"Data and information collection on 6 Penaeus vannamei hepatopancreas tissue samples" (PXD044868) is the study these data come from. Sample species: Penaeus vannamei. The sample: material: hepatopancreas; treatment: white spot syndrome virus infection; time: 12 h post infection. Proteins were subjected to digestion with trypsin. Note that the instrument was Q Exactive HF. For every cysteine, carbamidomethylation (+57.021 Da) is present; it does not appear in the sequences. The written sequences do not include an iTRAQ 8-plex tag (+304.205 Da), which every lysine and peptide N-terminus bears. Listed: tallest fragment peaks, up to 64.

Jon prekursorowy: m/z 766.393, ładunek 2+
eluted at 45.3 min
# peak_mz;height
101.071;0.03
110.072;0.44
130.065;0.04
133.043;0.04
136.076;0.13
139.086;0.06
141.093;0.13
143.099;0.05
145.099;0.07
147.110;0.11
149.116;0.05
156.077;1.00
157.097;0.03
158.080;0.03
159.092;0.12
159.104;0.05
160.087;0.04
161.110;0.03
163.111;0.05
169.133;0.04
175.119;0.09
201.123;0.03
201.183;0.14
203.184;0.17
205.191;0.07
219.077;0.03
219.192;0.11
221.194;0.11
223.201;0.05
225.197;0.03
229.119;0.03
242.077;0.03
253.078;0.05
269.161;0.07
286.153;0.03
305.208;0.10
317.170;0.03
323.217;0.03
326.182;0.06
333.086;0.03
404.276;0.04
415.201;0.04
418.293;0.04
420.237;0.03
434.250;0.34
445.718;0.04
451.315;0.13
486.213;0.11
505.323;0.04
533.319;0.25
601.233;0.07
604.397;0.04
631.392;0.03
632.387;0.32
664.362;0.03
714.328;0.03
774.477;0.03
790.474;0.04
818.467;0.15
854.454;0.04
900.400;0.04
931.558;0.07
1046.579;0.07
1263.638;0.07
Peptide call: EVVWIDCGIH
Match confidence: 99%
Could also be: -
Modified residues: only the fixed ones
Formula: C62[13C]7H106N17[15N]O19S
Explained intensity: 59%
Cleavages seen: 9 of 9
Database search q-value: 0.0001
Protein match: Carboxypeptidase A2-like (C7M84_015306, A0A423U9K3)
Protein positions: 196-205
Species: Penaeus vannamei
Precursor neutral mass: 1530.771 Da
Peptide ends: one end was not made by the enzyme
Matched peaks:
mz,ion
156.077,y1
269.161,y2
326.182,y3
486.213,y4
601.233,y5
714.328,y6
900.400,y7
434.250,b1
533.319,b2
632.387,b3
818.467,b4
931.558,b5
1046.579,b6
1263.638,b8
505.323,a2
604.397,a3
790.474,a4
201.123,internal-ID-CO
229.119,internal-ID
286.153,internal-VW
333.086,internal-DCG
110.072,Imm-H
133.043,Imm-C(cam)
159.092,Imm-W